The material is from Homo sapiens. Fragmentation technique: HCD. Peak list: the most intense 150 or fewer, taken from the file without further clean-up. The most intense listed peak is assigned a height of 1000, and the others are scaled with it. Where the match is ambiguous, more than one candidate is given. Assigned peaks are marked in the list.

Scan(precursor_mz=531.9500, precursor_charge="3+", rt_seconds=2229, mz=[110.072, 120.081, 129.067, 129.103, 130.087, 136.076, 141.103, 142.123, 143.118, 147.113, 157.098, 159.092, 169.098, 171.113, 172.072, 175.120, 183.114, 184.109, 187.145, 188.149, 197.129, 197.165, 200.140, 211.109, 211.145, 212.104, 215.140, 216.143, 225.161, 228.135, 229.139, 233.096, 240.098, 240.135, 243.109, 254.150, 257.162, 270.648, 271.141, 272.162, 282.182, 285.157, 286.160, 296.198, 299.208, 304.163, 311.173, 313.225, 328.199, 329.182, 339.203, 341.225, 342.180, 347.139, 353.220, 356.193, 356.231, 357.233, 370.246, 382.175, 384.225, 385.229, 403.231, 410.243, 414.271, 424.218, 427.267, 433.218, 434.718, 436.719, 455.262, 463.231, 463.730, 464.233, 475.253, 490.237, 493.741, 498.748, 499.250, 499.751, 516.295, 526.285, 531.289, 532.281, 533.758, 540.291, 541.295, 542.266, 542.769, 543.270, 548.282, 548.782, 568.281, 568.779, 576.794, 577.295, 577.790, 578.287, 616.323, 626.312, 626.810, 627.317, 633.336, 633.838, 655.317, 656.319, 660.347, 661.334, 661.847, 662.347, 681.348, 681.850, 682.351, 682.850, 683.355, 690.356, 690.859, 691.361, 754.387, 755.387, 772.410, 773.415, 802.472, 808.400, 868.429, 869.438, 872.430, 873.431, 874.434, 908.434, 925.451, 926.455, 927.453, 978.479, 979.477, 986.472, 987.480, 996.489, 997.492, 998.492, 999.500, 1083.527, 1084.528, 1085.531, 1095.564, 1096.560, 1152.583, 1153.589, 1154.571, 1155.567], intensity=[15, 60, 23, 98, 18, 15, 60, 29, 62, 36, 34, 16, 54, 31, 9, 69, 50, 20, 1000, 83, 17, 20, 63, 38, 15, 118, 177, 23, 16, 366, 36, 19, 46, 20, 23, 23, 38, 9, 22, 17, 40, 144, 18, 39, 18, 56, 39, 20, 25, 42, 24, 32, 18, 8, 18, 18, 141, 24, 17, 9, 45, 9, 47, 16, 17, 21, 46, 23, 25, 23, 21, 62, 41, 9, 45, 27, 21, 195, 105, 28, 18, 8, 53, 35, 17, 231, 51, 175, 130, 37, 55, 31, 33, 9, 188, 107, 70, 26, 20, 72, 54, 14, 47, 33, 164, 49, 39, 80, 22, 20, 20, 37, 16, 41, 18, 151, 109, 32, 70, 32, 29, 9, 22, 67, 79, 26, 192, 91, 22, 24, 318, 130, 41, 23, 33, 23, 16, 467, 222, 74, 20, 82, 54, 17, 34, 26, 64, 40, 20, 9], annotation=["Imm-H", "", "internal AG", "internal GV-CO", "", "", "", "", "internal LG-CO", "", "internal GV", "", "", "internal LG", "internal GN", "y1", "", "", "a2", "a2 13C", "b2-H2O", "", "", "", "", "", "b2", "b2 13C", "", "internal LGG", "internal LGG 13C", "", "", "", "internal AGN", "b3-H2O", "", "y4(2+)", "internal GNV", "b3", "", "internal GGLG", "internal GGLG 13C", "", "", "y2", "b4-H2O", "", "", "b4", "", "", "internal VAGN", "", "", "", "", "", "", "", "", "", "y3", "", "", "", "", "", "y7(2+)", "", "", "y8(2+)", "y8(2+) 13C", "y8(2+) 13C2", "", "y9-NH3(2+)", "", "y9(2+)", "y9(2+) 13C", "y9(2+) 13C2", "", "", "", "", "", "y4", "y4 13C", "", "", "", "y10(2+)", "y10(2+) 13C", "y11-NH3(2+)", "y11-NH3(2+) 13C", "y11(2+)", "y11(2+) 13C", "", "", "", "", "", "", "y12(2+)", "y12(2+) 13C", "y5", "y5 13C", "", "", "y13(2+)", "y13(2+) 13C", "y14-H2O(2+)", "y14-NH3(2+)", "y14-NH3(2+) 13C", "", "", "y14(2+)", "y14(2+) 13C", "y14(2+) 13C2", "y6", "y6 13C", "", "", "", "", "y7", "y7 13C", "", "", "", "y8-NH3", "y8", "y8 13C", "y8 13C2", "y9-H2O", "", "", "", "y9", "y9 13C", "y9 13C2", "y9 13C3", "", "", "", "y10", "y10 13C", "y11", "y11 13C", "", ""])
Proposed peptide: TLGGLGVAGNVDHVER, probability 99%
Chemical formula: C67H112N22O23 | Mass error: +0.7 ppm | Share of listed intensity explained: 67% | Cleavages seen: 14 of 15 | Measured neutral mass: 1592.828 Da | Residues whose order the peaks leave open: T1-L2